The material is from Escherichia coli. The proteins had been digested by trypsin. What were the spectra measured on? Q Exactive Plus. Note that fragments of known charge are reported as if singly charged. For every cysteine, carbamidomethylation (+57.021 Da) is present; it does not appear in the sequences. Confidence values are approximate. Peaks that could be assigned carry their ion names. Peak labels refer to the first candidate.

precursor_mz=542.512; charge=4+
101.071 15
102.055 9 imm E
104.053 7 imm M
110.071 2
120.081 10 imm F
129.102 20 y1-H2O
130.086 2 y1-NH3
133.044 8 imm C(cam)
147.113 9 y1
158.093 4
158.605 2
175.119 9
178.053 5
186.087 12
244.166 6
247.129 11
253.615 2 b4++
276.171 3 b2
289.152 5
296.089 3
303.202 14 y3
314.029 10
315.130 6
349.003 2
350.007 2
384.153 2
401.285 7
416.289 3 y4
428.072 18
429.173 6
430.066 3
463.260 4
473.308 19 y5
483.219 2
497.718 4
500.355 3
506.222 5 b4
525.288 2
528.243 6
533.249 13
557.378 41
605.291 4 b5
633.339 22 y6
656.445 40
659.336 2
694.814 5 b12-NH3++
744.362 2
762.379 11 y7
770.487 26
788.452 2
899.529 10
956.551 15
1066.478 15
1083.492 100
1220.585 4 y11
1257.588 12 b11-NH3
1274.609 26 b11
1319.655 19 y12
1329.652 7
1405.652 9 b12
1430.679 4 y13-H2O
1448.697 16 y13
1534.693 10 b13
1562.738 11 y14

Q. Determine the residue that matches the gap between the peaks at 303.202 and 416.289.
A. The distance between the peaks is 113.087, which fits the residue mass of leucine or isoleucine (L/I), 113.084.

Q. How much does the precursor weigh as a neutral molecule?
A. In daltons, 2166.019, from (m/z − 1.00728) × 4.

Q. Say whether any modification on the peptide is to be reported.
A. No, none to report.

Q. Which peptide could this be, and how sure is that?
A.
* FKDDVNEVRNGMECGIGVK (confident)

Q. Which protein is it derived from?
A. Translation initiation factor IF-2 (infB, P0A706), residues 848 to 866.